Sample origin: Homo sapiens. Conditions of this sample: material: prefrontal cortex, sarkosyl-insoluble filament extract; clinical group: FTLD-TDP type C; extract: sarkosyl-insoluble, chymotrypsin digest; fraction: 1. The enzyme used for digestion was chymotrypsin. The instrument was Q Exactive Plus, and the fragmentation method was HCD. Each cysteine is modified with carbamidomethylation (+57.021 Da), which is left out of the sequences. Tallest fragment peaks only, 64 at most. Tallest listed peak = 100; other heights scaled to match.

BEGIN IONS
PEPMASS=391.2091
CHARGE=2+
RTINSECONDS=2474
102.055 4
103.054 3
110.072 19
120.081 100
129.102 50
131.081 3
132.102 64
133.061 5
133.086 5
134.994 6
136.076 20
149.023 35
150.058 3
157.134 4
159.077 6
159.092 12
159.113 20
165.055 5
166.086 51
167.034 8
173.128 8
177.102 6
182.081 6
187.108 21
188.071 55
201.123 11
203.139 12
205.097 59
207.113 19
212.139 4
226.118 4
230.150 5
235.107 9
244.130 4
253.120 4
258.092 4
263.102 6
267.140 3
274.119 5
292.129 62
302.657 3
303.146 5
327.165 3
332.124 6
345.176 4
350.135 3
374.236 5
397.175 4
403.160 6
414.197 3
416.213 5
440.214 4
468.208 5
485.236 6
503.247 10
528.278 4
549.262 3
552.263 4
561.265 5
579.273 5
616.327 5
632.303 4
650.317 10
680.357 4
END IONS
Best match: TKDFSAL [98%]
Precursor error: +2.4 ppm
Bonds covered: 5 of 6
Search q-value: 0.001
Protein: Myosin-9 (MYH9, P35579)
Protein's organism: Homo sapiens
Order not shown by the fragments: F4-S5
Peak assignments:
immonium F 120.08
y1 132.10
y2 203.14
b2-H2O 212.14
b2 230.15
b3-H2O 327.17
int DFS-H2O 332.12
b3 345.18
int DFS 350.14
y5 552.26
b5-H2O 561.27
b5 579.27
b6-H2O 632.30
b6 650.32
y6 680.36